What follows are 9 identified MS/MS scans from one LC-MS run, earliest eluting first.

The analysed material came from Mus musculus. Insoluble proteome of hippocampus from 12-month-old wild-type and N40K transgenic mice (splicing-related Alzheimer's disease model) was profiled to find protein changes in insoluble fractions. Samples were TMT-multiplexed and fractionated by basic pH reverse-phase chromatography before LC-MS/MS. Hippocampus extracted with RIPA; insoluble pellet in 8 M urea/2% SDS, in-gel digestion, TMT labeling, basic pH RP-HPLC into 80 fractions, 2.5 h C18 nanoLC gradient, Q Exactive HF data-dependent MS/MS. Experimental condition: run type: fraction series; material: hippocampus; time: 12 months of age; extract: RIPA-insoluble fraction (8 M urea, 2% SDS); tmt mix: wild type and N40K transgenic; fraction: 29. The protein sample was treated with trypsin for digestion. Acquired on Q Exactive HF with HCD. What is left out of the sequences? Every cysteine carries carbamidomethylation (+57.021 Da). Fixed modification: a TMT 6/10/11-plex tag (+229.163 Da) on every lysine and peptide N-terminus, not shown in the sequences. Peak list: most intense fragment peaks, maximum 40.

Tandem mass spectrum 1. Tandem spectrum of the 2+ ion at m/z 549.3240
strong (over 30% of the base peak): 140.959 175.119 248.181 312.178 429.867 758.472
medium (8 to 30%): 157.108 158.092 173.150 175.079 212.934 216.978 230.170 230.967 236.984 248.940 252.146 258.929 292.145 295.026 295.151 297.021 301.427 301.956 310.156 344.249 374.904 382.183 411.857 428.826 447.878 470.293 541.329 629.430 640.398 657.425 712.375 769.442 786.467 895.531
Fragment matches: y1 +R 175.119, y2 +H 312.178, y6 712.375, b4 657.425, b5 +E 786.467, y1-H2O 157.108, y1-NH3 158.092, y2-NH3 295.151, b2-NH3 470.293, b3-NH3 541.329, b4-NH3 640.398, b5-NH3 769.442, a4 629.430, a5 758.472, whole tag 230.170
Proposed sequence: RTAVEHR
Probability correct: 0.99
PTMs: only the fixed ones | Bond coverage: 4 of 6 | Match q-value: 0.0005 | Measured neutral mass: 1096.633 Da

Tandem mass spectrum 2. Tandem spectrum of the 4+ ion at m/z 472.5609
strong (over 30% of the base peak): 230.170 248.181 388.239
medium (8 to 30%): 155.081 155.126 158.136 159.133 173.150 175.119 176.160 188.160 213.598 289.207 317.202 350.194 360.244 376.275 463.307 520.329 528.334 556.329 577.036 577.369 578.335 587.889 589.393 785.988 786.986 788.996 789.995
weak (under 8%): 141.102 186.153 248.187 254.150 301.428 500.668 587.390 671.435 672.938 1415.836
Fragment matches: y1 +K 376.275, y2 +S 463.307, y3 +G 520.329, y8^3+ 500.668, b1 +S 317.202, b2 +A 388.239, b4 +PA 556.329, a1 289.207, a2 360.244, a4 528.334, whole tag 230.170
Proposed sequence: SAPAPKKGSK
Probability correct: 0.99
PTMs: only the fixed ones | Bond coverage: 6 of 9 | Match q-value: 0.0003 | Measured neutral mass: 1886.214 Da

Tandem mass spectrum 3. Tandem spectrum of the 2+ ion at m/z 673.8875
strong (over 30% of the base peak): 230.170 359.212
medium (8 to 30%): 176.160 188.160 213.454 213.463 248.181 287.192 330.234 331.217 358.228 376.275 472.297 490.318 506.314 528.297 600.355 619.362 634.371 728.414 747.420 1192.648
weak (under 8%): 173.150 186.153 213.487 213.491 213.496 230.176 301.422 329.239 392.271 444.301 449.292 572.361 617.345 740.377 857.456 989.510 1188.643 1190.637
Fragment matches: y1 +K 376.275, y2 +N 490.318, y3 +E 619.362, y4 +Q 747.420, b1 +E 359.212, b2 +L 472.297, b3 +Q 600.355, b4 +Q 728.414, b5 +E 857.456, a1 331.217, a2 444.301, a3 572.361, whole tag 230.170
Proposed sequence: ELQQENK
Probability correct: 0.99
PTMs: only the fixed ones | Bond coverage: 6 of 6 | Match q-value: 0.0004 | Measured neutral mass: 1345.760 Da

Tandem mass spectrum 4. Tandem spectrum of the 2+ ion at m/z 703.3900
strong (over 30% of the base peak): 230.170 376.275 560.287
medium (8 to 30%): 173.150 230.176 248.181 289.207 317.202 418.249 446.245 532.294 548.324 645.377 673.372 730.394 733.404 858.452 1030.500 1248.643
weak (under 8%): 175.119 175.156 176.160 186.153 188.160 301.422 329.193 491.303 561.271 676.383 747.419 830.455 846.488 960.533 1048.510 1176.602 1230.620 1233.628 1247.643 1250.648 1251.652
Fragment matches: y1 +K 376.275, y2 +D 491.303, y3 +G 548.324, y4 +Q 676.383, y5 +G 733.404, y6 +L 846.488, y7 +N 960.533, b1 +S 317.202, b2 +E 446.245, b3 +N 560.287, b4 +L 673.372, b5 +G 730.394, b6 +Q 858.452, b8 +GD 1030.500, a1 289.207, a2 418.249, a3 532.294, a4 645.377, a6 830.455, whole tag 230.170
Proposed sequence: SENLGQGDK
Probability correct: 0.99
PTMs: only the fixed ones | Bond coverage: 8 of 8 | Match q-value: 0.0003 | Measured neutral mass: 1404.765 Da

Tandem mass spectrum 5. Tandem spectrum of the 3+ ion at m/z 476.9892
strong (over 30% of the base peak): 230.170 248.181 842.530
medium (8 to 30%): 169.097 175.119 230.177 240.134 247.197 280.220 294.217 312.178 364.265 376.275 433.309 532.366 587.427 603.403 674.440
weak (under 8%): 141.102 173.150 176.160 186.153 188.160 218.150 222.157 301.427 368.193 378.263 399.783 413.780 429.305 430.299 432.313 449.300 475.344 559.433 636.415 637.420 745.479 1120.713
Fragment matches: y1 +K 376.275, y2 +V 475.344, y3 +G 532.366, y4 +A 603.403, y5 +A 674.440, y6 +A 745.479, y7 +P 842.530, b1 +K 587.427, b1^2+ 294.217, b3^2+ +PA 378.263, b4^2+ +A 413.780, b5^2+ +A 449.300, a1 559.433, int(PAA) 240.134, int(PAAAG) 368.193, whole tag 230.170
Proposed sequence: KPAAAGVK
Probability correct: 0.99
PTMs: only the fixed ones | Bond coverage: 7 of 7 | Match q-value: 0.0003 | Measured neutral mass: 1427.946 Da

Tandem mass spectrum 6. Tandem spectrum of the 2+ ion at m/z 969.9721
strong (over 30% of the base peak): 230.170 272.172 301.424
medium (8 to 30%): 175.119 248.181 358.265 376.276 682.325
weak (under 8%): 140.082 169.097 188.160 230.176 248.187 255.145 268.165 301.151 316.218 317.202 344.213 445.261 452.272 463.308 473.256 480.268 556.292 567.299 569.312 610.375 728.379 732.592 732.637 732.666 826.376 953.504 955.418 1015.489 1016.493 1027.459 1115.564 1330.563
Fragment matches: y1 +K 376.276, y2 +S 463.308, y3 +F 610.375, b1 +S 317.202, b2 +Y 480.268, b3 +S 567.299, b4 +D 682.325, b6 +GS 826.376, b7 +E 955.418, y1-H2O 358.265, a2 452.272, whole tag 230.170
Proposed sequence: SYSDGSEASSEFSK
Probability correct: 0.90
PTMs: only the fixed ones | Bond coverage: 9 of 13 | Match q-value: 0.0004 | Measured neutral mass: 1937.930 Da

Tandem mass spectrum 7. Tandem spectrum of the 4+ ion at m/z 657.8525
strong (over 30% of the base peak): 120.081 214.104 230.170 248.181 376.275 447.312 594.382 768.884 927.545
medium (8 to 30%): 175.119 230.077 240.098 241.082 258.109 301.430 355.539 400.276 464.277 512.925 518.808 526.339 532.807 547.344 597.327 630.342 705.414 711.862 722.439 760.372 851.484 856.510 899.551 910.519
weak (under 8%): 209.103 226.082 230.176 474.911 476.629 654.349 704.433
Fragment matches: y1 +K 376.275, y2 +A 447.312, y3 +F 594.382, y4 +Q 722.439, y5 +E 851.484, b3 +ERD 630.342, b5 +IL 856.510, b6 +A 927.545, b6^2+ 464.277, b7^2+ +H 532.807, b7^3+ 355.539, b8^2+ +E 597.327, b9^2+ +N 654.349, b10^2+ +D 711.862, b10^3+ 474.911, b11^2+ +N 768.884, b11^3+ 512.925, y4-H2O 704.433, y4-NH3 705.414, b6-NH3 910.519, b11-NH3^2+ 760.372, a6 899.551, int(AH) 209.103, int(ND) 230.077, int(QE-H2O) 240.098, int(QE) 258.109, immonium F 120.081, whole tag 230.170
Proposed sequence: ERDILAHENDNLQEQFAK
Probability correct: 0.99
PTMs: only the fixed ones | Bond coverage: 13 of 17 | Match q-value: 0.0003 | Measured neutral mass: 2627.381 Da

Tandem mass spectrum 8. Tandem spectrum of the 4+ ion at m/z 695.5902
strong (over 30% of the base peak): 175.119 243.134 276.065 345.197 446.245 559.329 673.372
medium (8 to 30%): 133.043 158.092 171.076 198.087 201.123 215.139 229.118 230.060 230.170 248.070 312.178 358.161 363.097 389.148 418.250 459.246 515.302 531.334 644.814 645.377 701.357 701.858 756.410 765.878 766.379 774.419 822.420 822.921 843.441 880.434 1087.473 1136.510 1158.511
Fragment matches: y1 +R 175.119, y2 +H 312.178, y3 +F 459.246, y10^2+ 644.814, y11^2+ +L 701.357, y12^2+ +E 765.878, y13^2+ +I 822.420, b1 +D 345.197, b2 +T 446.245, b3 +I 559.329, b4 +N 673.372, b5 +T 774.419, b8 +SCD 1136.510, y1-NH3 158.092, y8-NH3 1087.473, y9-NH3 1158.511, b5-H2O 756.410, b6-H2O 843.441, a2 418.250, a3 531.334, a4 645.377, int(DI-CO) 201.123, int(TI) 215.139, int(DI) 229.118, int(SC-H2O) 230.060, int(IE) 243.134, int(SC) 248.070, int(CD) 276.065, int(DIE) 358.161, int(SCD) 363.097, int(CDI) 389.148, immonium C(cam) 133.043, whole tag 230.170, y11^2+ iso1 701.858, y12^2+ iso1 766.379, y13^2+ iso1 822.921
Proposed sequence: DTINTSCDIELLAACREEFHR
Probability correct: 0.99
PTMs: only the fixed ones | Bond coverage: 12 of 20 | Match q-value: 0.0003 | Measured neutral mass: 2778.332 Da

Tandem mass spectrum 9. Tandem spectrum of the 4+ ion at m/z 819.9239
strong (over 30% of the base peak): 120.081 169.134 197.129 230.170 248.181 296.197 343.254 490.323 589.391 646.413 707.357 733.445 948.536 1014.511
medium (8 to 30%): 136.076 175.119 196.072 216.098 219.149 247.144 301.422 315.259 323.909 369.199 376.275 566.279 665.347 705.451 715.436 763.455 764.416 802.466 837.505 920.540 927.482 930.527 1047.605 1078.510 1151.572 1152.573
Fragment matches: y1 +R 175.119, y3 +HG 369.199, y9 1078.510, b1 +I 343.254, b2 +F 490.323, b3 +V 589.391, b4 +G 646.413, b5 +S 733.445, b7 +SQ 948.536, b8 +V 1047.605, y5-CH4SO 566.279, y6-CH4SO 665.347, y7-CH4SO 764.416, y8-CH4SO 927.482, y9-CH4SO 1014.511, y10-CH4SO 1151.572, b5-H2O 715.436, b6-H2O 802.466, b7-H2O 930.527, a1 315.259, a5 705.451, a7 920.540, int(VP-CO) 169.134, int(VP) 197.129, int(SQ) 216.098, int(FV-CO) 219.149, int(FV) 247.144, int(VPV) 296.197, immonium F 120.081, immonium Y 136.076, whole tag 230.170, y10-CH4SO iso1 1152.573
Proposed sequence: IFVGSSQVPVVFENTDLHSYVVM[+15.9949]NHGR
Probability correct: 0.90
PTMs: oxidation on M23 | Bond coverage: 10 of 26 | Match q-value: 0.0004 | Measured neutral mass: 3275.666 Da